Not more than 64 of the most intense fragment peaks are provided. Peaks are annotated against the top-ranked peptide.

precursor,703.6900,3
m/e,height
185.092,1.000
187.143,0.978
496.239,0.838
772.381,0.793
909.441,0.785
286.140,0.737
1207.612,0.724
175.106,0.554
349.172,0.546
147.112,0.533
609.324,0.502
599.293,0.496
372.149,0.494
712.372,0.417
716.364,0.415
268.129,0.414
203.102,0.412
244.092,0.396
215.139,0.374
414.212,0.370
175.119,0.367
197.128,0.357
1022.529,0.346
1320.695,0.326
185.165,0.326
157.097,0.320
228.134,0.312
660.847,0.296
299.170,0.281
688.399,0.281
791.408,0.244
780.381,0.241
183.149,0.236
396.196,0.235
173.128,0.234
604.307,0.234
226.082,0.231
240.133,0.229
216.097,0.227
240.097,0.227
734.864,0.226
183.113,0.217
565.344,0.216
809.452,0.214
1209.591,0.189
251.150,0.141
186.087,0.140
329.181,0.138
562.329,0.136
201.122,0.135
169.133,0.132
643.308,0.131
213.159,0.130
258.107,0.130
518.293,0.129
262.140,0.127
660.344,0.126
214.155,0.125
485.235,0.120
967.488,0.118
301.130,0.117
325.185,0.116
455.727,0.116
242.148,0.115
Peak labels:
147.112 y_1 +K
262.140 y_2 +D
349.172 y_3 +S
496.239 y_4 +F
609.324 y_5 +I
772.381 y_6 +Y
909.441 y_7 +H
1022.529 y_8 +I
1207.612 y_10 +GQ
604.307 y_10²⁺
1320.695 y_11 +L
660.847 y_11²⁺
203.102 b_2 +TT
716.364 y_12-NH3²⁺
185.092 b_2-H2O
286.140 b_3-H2O
175.106 a_2
186.087 int. GQ
187.143 int. TL-CO
197.128 int. TL-H2O
214.155 int. QL-CO
215.139 int. TL
240.097 int. EQ-H2O
242.148 int. QL
251.150 int. IH
258.107 int. EQ
299.170 int. QLG
301.130 int. HY
414.212 int. IHY
Likeliest peptide: TTTLN[Deamidated]EQLGQIHYIFSDK 0.35; alternatively TTTLNEQLGQIHYIFSDK at M+1 0.35; alternatively TTTLNEQ[Deamidated]LGQIHYIFSDK 0.25
Protein match: Phospholipid-transporting ATPase IC (ATP8B1, O43520)
Residues: 438-455
Species: Homo sapiens

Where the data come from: Material from Homo sapiens was analysed. Experimental condition: material: colon mucosa biopsy (sigmoid); clinical group: healthy control; method: nanoLC C18, Q Exactive Plus, positive DDA, label-free. The protease used was trypsin. The fragmentation method was HCD.